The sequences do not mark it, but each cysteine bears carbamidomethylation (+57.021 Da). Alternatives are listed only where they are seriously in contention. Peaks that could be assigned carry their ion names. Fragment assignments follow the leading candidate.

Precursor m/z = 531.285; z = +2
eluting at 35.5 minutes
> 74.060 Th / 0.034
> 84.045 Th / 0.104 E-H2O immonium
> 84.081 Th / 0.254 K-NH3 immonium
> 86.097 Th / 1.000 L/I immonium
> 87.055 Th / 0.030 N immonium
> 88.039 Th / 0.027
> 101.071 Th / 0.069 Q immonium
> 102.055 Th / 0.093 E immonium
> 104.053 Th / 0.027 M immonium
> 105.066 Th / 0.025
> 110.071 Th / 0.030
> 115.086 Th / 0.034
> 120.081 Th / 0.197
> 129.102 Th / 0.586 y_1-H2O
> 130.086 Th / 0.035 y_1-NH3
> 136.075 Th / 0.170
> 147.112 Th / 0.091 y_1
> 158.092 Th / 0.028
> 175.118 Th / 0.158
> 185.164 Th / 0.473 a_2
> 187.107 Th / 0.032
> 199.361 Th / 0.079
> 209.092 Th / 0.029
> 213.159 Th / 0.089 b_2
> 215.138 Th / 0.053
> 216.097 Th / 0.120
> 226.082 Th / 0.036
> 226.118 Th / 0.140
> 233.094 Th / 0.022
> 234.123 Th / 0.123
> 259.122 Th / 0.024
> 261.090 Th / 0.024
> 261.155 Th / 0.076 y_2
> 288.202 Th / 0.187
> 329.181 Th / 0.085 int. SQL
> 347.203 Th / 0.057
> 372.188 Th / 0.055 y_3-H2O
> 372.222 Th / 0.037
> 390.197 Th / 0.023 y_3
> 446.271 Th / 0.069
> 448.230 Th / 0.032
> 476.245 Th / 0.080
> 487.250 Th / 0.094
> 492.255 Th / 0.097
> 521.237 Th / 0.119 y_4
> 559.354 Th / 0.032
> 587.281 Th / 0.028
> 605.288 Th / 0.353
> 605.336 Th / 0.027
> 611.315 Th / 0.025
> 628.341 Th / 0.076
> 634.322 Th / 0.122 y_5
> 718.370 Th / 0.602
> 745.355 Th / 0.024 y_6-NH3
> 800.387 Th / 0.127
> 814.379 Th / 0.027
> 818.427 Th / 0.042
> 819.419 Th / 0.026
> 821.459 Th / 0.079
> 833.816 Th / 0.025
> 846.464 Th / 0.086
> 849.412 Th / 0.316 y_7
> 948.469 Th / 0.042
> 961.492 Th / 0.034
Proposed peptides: {"IVSQLMENK": "99%"}
Calculated monoisotopic mass: 1060.5587 Da; Bond coverage: 6 of 8; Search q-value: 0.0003; Source protein: Sly1-related (A0A3Q0KII1); Protein positions: 606-614; Protein's organism: Schistosoma mansoni; Precursor neutral mass: 1060.555 Da; Order not fixed by the main ion series: I1-V2, S3-Q4

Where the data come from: The biological source of the sample is Schistosoma mansoni. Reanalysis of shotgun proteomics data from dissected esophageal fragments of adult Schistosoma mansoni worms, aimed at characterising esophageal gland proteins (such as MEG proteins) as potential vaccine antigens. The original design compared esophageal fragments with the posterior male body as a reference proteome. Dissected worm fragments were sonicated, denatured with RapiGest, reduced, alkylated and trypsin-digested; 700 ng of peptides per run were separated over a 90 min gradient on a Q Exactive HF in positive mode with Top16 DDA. Sample conditions: material: esophageal fragment of adult worm; time: adult, 45 days after mouse infection. Enzymatic digestion was performed using trypsin. Instrument used: Q Exactive HF.